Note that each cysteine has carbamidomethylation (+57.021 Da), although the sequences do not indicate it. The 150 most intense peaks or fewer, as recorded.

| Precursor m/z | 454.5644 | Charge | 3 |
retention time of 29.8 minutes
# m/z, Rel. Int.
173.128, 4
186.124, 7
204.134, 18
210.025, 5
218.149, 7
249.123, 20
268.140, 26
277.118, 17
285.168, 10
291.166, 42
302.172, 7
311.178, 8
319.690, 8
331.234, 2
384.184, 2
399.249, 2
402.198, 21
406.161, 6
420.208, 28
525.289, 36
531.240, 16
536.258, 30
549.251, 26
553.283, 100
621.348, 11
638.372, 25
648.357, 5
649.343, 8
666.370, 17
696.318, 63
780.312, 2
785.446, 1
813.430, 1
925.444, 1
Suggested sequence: QRPNGIFEESGK, probability 0.99
Calculated monoisotopic mass: 1360.6735 Da | Intensity explained: 90% | Species: Salmo salar | Measured neutral mass: 1360.671 Da | Residues whose order the peaks leave open: Q1-R2, P3-G5, G11-K12
Interpreted peaks:
ion	m/z
y2	204.13
y3	291.17
y4	420.21
y5	549.25
y6	696.32
b2	285.17
b5	553.28
b6	666.37
b7	813.43
b9++	536.26
y2-H2O	186.12
y4-H2O	402.20
y5-H2O	531.24
b2-NH3	268.14
b6-H2O	648.36
b6-NH3	649.34
b8-NH3	925.44
a5	525.29
a6	638.37
int(FE-CO)	249.12
int(FE)	277.12
int(FEE)	406.16

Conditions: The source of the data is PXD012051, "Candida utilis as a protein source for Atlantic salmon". The sample comes from Salmo salar. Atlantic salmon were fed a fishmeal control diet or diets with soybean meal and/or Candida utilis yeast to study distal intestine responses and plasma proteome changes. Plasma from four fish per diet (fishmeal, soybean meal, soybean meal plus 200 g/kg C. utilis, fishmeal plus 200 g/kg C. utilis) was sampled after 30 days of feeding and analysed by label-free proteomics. Conditions of this sample: material: blood plasma. Proteins were digested with trypsin. Which instrument? Q Exactive.